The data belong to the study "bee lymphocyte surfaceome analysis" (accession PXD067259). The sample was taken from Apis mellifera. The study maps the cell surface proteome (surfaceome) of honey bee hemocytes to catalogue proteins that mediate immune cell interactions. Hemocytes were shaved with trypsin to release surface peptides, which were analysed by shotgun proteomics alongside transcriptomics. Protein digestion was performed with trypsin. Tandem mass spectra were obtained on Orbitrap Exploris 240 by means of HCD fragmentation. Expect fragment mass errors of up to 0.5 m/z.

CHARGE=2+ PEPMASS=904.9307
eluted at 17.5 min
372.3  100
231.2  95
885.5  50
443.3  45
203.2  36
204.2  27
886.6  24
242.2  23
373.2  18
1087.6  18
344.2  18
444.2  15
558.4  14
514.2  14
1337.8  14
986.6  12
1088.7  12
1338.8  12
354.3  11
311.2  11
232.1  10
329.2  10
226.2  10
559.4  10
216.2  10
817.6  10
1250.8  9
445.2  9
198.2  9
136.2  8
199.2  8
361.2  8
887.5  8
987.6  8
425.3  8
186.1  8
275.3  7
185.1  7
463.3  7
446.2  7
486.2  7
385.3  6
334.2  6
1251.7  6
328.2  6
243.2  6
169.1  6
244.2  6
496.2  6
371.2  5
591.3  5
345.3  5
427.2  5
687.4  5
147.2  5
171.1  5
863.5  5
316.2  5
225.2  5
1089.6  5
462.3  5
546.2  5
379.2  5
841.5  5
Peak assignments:
m/z 372.3: y4
m/z 231.2: b2
m/z 885.5: y9
m/z 443.3: y5
m/z 203.2: a2
m/z 204.2: y2
m/z 886.6: y9 isotope
m/z 373.2: y4 isotope
m/z 1087.6: y11
m/z 344.2: b3
m/z 444.2: y5 isotope
m/z 558.4: y6
m/z 1337.8: y13
m/z 986.6: y10
m/z 1088.7: y11 isotope
m/z 1338.8: y13 isotope
m/z 354.3: y4-H2O
m/z 559.4: b5
m/z 1250.8: y12
m/z 136.2: immonium Y
m/z 987.6: y10 isotope
m/z 425.3: y5-H2O
m/z 186.1: y2-H2O
m/z 275.3: y3
m/z 687.4: y7
m/z 147.2: y1
m/z 316.2: a3
Peptide matches:
* TEIQSYTTPTEDAPAGK (99%)
Modified residues: none; Chemical formula: C77H121N19O31; Calculated mass: 1807.8476 Da; Precursor mass error: -0.4 ppm; Matched intensity: 68%; Bond coverage: 14 of 16; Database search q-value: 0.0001; From protein: Rho GDP-dissociation inhibitor 3 (LOC409741, A0A7M7MP93); Organism: Apis mellifera; Precursor neutral mass: 1807.847 Da; Residues whose order the peaks leave open: T1-E2, P9-T10